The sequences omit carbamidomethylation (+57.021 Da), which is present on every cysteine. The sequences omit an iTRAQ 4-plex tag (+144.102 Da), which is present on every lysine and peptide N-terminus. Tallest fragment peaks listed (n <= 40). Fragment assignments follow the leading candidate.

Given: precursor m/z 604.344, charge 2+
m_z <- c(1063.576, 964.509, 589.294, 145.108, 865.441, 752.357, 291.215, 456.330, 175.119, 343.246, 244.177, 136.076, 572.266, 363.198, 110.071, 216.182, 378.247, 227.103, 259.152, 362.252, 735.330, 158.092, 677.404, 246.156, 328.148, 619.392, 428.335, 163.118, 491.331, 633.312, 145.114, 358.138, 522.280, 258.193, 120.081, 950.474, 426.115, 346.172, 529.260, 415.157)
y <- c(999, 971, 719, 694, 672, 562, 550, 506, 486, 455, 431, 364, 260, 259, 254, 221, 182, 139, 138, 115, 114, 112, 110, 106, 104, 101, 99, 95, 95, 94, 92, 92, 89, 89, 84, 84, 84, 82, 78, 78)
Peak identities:
964.509  y8
589.294  y5
145.108  cleaved tag
865.441  y7
752.357  y6
456.330  b3
175.119  y1
343.246  b2
244.177  b1
136.076  immonium Y
572.266  y5-NH3
363.198  y3
216.182  a1
227.103  PE internal
735.330  y6-NH3
158.092  y1-NH3
328.148  PET internal
619.392  b4
428.335  a3
346.172  y3-NH3
First choice: VVLYPETSR
How sure: 99%
Monoisotopic mass: 1206.6730 Da | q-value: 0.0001 | Source protein: Torsin-4A (Tor4a, Q8BH02)

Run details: Organism: Mus musculus. Recorded for this sample: material: sperm; itraq mix: Cmtm4 knockout and wild type. Enzymatic digestion was performed using trypsin. Instrument: Q Exactive.